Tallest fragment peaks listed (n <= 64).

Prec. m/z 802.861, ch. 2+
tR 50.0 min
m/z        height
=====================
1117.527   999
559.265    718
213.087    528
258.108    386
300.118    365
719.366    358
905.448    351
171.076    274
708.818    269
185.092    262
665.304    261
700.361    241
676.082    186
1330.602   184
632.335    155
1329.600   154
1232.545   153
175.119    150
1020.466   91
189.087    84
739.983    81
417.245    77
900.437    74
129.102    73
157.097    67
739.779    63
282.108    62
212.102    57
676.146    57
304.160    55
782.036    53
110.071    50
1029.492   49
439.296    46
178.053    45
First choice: STSPDPDWSSQLER - secure, 99%
Elemental formula: C67H101N19O27 | Monoisotopic mass: 1603.7114 Da | Backbone bonds with an ion: 11 of 13 | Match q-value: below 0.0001 | Protein match: Synaptopodin-2 (Synpo2, Q91YE8) | Order taken from the database: S1-T2, S10-Q11
Ion assignments: 1117.527 is y9, 559.265 is y9^2, 213.087 is internal PD, 258.108 is b3-H2O, 300.118 is internal SPD, 719.366 is y6, 905.448 is y7, 171.076 is b2-H2O, 708.818 is y12^2, 185.092 is internal SP, 665.304 is y11^2, 1330.602 is y11 13C, 632.335 is y5, 1329.600 is y11, 1232.545 is y10, 175.119 is y1, 1020.466 is y8, 189.087 is b2, 417.245 is y3, 157.097 is internal SP-CO, 282.108 is internal SPD-H2O, 304.160 is y2

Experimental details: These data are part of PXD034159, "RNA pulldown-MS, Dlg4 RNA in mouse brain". Sample source (organism): Mus musculus. Conditions of this sample: material: brain lysate; extract: RNA pulldown eluate (biotin elution). Peptides were produced with trypsin as the protease. Note that the instrument was Q Exactive HF.